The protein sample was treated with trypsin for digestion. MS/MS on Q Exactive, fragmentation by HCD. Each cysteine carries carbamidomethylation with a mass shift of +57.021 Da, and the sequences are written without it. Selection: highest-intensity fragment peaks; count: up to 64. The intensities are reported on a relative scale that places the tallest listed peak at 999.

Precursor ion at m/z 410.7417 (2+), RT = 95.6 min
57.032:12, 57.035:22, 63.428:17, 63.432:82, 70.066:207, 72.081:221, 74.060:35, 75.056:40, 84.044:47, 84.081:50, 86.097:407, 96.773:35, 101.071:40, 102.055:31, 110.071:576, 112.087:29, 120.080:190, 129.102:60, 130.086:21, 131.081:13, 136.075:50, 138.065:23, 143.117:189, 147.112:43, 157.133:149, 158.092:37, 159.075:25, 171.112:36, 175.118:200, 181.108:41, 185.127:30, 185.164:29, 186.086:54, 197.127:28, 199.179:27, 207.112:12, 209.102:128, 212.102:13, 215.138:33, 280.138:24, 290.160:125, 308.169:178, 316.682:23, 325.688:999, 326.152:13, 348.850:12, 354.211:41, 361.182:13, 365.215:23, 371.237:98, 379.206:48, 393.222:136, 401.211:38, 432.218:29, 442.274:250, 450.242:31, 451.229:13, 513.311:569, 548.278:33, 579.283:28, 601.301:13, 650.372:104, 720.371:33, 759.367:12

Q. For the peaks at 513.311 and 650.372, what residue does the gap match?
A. Spacing 137.061 -> histidine (H), residue mass 137.059.

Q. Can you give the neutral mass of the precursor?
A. First m/z − 1.00728, then × 2: 819.469 Da.

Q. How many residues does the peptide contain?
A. 8 residues long.

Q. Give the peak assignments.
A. 70.066 imm(P) | 72.081 imm(V) | 86.097 imm(L/I) | 110.071 imm(H) | 112.087 imm(R-NH3) | 143.117 a2 | 158.092 y1-NH3 | 171.112 b2 | 175.118 y1 | 181.108 internal HA-CO | 197.127 internal PV | 209.102 internal HA | 280.138 internal HAA | 290.160 b3-H2O | 308.169 b3 | 325.688 y6++ | 354.211 y3-NH3 | 371.237 y3 | 379.206 b4 | 393.222 internal IHAA | 442.274 y4 | 450.242 b5 | 513.311 y5 | 650.372 y6

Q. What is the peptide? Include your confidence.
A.
1. GIHAAPVR [very strong, 98%]

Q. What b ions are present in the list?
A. b2, b3, b4 and b5.

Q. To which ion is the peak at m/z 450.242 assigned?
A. Ion: b5. m/z: 450.242. Corresponds to the first 5 residues (GIHAA), charge 1+.